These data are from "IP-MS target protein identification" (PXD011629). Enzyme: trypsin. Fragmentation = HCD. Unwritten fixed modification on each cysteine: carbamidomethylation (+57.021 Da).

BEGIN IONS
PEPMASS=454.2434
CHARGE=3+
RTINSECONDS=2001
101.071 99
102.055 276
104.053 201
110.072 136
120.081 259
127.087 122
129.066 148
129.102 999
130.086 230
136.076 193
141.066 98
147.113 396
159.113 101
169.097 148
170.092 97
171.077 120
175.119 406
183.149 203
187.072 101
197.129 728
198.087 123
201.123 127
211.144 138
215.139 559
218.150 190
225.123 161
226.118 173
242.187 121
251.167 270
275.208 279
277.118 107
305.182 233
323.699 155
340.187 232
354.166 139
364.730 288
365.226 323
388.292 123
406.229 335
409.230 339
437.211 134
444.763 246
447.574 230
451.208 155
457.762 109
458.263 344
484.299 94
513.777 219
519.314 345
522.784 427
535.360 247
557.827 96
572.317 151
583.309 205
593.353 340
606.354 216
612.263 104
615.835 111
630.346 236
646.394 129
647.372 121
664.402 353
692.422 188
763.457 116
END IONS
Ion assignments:
  101.071 imm(Q)
  102.055 imm(E)
  104.053 imm(M)
  129.102 y1-H2O
  130.086 y1-NH3
  147.113 y1
  201.123 y2-NH3
  218.150 y2
  226.118 b2-H2O
  305.182 y3
  406.229 y4
  519.314 y5
  583.309 b5
  630.346 y6-NH3
  647.372 y6
Call: DKPIEMQLTSAK
Chance of being right: 0.99
Mods: none
Molecular formula: C58H101N15O20S
Calculated mass: 1359.7068 Da
Precursor mass error: +1.2 ppm
Share of listed intensity explained: 29%
Bond coverage: 7 of 11
Protein: Armadillo repeat-containing protein 8 (ARMC8, Q8IUR7)
Species: Homo sapiens
Measured neutral mass: 1359.708 Da
Stretches of unproven order: D1-E5